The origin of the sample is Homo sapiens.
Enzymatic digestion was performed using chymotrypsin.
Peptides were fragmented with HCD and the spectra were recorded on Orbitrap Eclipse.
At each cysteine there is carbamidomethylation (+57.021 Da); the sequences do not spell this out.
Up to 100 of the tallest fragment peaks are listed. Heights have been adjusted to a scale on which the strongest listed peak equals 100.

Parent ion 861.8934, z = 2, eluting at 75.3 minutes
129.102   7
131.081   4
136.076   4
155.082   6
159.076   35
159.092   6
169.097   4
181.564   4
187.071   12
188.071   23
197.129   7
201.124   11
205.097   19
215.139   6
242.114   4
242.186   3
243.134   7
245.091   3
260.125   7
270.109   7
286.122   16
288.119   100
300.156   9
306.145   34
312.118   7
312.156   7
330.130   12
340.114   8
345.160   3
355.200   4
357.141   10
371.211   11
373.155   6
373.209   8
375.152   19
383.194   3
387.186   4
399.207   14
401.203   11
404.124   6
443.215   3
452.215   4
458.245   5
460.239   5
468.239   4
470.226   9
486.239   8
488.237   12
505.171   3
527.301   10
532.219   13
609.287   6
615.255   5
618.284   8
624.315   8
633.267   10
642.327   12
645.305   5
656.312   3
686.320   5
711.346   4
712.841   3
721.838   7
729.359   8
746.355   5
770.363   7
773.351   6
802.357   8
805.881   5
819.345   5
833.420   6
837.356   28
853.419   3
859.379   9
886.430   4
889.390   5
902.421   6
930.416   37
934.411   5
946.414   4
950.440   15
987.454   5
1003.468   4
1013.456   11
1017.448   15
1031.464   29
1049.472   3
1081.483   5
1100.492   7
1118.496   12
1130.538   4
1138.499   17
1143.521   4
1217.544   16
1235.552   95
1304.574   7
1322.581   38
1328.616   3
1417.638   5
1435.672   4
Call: TGEISPGMIKDCGATW
Certainty: almost certain
Mods: only the fixed ones | Explained intensity: 60% | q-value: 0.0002 | Protein: Triosephosphate isomerase (TPI1, P60174) | Location: 76-91 | Species: Homo sapiens | Order not shown by the fragments: T1-G2, K10-A14
What each peak is: 205.10 is y1+ | 306.15 is y2+ | 837.36 is y7+ | 950.44 is y8+ | 1081.48 is y9+ | 1138.50 is y10+ | 1235.55 is y11+ | 618.28 is y11++ | 1322.58 is y12+ | 1435.67 is y13+ | 159.08 is b2+ | 288.12 is b3+ | 401.20 is b4+ | 488.24 is b5+ | 773.35 is b8+ | 886.43 is b9+ | 1417.64 is b14+ | 819.35 is y7-H2O+ | 1217.54 is y11-H2O+ | 1304.57 is y12-H2O+ | 270.11 is b3-H2O+ | 383.19 is b4-H2O+ | 470.23 is b5-H2O+ | 131.08 is a2+ | 260.13 is a3+ | 373.21 is a4+ | 460.24 is a5+ | 155.08 is int PG | 187.07 is int GE | 201.12 is int IS | 215.14 is int EI-CO | 242.11 is int SPG | 242.19 is int IK | 243.13 is int EI | 286.12 is int PGM | 300.16 is int GEI | 355.20 is int ISPG | 373.16 is int SPGM | 387.19 is int GEIS | 399.21 is int PGMI | 404.12 is int DCGA | 527.30 is int PGMIK | 642.33 is int PGMIKD | 159.09 is immonium W